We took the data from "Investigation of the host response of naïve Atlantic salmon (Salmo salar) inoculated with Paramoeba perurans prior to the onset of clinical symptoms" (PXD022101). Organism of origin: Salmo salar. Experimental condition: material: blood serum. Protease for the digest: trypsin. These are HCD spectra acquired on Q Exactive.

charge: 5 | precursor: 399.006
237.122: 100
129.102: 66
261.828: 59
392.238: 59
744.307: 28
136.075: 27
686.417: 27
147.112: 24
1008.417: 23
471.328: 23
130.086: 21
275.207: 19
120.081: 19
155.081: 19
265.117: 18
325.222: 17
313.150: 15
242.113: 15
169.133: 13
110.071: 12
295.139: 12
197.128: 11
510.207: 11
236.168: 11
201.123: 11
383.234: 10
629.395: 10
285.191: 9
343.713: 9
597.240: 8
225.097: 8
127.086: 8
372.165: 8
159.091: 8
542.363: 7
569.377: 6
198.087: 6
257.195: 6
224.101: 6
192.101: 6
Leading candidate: TYFSHWADLSPGSAPVKK 99%
Formula: C93H135N23O26
Explained intensity: 90%
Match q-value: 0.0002
Peak assignments: 237.122 (a2); 129.102 (y1-H2O); 261.828 (y8+++); 392.238 (y8++); 136.075 (Y immonium); 686.417 (y7); 147.112 (y1); 1008.417 (b8); 471.328 (y4); 130.086 (y1-NH3); 275.207 (y2); 120.081 (F immonium); 155.081 (internal-PG); 265.117 (b2); 325.222 (internal-PVK); 313.150 (internal-PGSA); 242.113 (internal-SPG); 169.133 (internal-PV-CO); 110.071 (H immonium); 197.128 (internal-PV); 510.207 (internal-HWAD); 236.168 (y4++); 201.123 (internal-LS); 383.234 (y8-H2O++); 629.395 (y6); 343.713 (y7++); 225.097 (internal-SH); 127.086 (internal-PG-CO); 372.165 (internal-FSH); 159.091 (W immonium); 542.363 (y5); 257.195 (y2-H2O); 224.101 (internal-SPG-H2O)